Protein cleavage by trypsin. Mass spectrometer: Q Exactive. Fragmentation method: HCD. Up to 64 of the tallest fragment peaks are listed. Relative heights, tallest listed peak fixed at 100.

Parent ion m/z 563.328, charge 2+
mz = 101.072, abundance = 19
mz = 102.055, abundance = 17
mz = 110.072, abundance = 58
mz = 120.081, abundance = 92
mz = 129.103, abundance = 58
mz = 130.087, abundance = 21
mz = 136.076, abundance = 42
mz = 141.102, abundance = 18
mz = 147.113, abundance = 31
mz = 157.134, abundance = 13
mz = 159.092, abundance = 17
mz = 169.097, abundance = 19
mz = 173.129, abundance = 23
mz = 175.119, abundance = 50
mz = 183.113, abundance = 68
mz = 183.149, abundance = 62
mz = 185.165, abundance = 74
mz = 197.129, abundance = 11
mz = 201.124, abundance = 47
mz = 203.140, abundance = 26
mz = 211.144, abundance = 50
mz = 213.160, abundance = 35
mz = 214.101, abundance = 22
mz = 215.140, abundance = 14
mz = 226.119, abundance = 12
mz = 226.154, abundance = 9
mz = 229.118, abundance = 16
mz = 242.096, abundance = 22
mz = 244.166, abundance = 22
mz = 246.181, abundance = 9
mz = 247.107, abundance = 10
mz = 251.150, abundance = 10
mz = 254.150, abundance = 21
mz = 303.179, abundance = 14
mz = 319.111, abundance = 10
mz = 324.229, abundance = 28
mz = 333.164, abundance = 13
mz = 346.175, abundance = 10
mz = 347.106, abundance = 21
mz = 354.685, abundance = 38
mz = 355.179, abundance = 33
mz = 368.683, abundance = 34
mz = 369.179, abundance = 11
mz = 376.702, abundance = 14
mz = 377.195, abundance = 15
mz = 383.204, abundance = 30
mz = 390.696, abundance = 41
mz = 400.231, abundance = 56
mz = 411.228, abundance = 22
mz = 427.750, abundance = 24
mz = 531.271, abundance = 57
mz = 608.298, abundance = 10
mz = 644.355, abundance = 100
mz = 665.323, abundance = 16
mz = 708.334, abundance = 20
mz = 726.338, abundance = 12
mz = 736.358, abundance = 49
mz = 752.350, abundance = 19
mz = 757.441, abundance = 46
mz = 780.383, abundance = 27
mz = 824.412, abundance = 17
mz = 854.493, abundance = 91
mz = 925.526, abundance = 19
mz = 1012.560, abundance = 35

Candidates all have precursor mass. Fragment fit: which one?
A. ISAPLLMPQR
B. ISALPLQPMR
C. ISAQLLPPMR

A: ISAPLLMPQR. The matched b and y ions number 11 for A, 8 for B and 6 for C.

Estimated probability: 0.99
Peak assignments:
ion	m/z
y1 +R	175.119
y2 +Q	303.179
y3 +P	400.231
y4 +M	531.271
y5 +L	644.355
y6 +L	757.441
y7 +P	854.493
y7++	427.750
y8 +A	925.526
y9 +S	1012.560
b2 +IS	201.124
y3-NH3	383.204
b2-H2O	183.113
b3-H2O	254.150
a2	173.129
a3	244.166
internal PLL	324.229
immonium Q	101.072